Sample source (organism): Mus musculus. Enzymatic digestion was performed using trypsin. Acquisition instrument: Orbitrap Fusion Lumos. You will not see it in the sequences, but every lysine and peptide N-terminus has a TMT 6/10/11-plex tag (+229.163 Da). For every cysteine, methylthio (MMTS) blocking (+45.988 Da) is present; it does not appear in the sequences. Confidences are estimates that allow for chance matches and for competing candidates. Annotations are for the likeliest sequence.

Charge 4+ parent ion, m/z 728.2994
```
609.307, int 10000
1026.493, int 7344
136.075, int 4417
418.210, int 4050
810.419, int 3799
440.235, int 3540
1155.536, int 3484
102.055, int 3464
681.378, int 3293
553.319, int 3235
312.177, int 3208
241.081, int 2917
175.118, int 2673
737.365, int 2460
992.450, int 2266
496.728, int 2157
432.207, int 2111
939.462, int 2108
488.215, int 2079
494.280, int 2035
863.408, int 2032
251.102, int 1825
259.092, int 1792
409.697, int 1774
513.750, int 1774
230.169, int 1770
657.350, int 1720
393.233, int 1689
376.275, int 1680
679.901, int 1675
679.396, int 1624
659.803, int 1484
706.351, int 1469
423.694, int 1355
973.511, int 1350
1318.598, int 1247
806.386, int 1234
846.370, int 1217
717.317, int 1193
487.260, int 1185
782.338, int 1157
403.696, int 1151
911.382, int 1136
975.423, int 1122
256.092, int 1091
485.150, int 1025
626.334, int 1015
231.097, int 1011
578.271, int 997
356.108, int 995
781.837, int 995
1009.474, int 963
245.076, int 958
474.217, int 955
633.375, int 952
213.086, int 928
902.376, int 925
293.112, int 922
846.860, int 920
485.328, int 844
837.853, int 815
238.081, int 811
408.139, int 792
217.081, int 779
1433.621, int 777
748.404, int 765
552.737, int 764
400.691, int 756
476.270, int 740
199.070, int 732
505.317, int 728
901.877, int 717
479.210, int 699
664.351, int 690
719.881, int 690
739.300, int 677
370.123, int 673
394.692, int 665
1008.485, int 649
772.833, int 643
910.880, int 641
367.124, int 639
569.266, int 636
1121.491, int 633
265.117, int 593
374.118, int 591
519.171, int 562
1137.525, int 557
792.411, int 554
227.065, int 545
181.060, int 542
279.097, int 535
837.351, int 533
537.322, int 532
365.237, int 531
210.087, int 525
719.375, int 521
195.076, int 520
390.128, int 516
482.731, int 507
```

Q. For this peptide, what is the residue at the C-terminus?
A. R (arginine).

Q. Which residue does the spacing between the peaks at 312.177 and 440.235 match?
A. Gap of 128.058 observed, consistent with residue mass 128.059 for glutamine (Q).

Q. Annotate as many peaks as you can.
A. 102.055 is immonium E, 136.075 is immonium Y, 175.118 is y1, 199.070 is int. TD-H2O, 217.081 is int. TD, 227.065 is int. ED-H2O, 230.169 is intact tag, 231.097 is int. EE-CO, 241.081 is int. EE-H2O, 245.076 is int. ED, 251.102 is int. DY-CO, 259.092 is int. EE, 265.117 is int. YE-CO, 279.097 is int. DY, 293.112 is int. YE, 312.177 is y2, 356.108 is int. EED-H2O, 365.237 is a1, 374.118 is int. EED, 390.128 is int. EDY-H2O, 393.233 is b1, 408.139 is int. EDY, 440.235 is y3, 476.270 is b2-H2O, 494.280 is b2, 513.750 is y8²⁺, 553.319 is y4, 569.266 is y9-H2O²⁺, 578.271 is y9²⁺, 609.307 is b3, 659.803 is y10²⁺, 664.351 is y5-NH3, 681.378 is y5, 717.317 is y11²⁺, 737.365 is b4, 772.833 is y12-H2O²⁺, 781.837 is y12²⁺, 782.338 is y12²⁺ M+1, 792.411 is y6-H2O, 806.386 is b5-H3PO4, 810.419 is y6, 837.351 is y13-H2O²⁺, 837.853 is y13-H2O²⁺ M+1, 863.408 is b6-H3PO4, 901.877 is y14-H2O²⁺, 902.376 is y14-H2O²⁺ M+1, 910.880 is y14²⁺, 911.382 is y14²⁺ M+1, 939.462 is y7, 992.450 is b7-H3PO4, 1008.485 is y8-H2O, 1009.474 is y8-NH3, 1026.493 is y8, 1121.491 is b8-H3PO4, 1137.525 is y9-H2O, 1155.536 is y9, 1318.598 is y10, 1433.621 is y11

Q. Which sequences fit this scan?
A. YTDQS[+79.9663]GEEEEDYESEEQLQHR
Posterior probability: 0.99

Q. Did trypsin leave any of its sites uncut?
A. The peptide contains none.